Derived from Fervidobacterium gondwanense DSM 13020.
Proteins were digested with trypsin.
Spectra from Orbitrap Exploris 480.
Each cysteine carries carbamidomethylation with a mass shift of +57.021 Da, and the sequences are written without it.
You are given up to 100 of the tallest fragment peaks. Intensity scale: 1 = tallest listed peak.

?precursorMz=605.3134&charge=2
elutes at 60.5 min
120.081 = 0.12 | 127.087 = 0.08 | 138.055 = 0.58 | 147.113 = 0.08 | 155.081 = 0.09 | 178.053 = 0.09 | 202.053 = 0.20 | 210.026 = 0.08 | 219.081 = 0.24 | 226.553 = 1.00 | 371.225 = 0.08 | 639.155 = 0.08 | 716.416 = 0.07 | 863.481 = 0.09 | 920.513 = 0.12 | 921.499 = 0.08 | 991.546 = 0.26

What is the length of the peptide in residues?
11 residues in total.

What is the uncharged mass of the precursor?
It is 1208.612 Da, since (m/z − 1.00728) × 2 gives that value.

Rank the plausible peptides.
AM[+15.9949]AGFEVVELK 99%

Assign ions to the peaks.
147.113 y1+ | 716.416 y6+ | 863.481 y7+ | 920.513 y8+ | 991.546 y9+ | 219.081 b2+ | 371.225 y3-H2O+ | 155.081 b2-CH4SO+ | 120.081 immonium F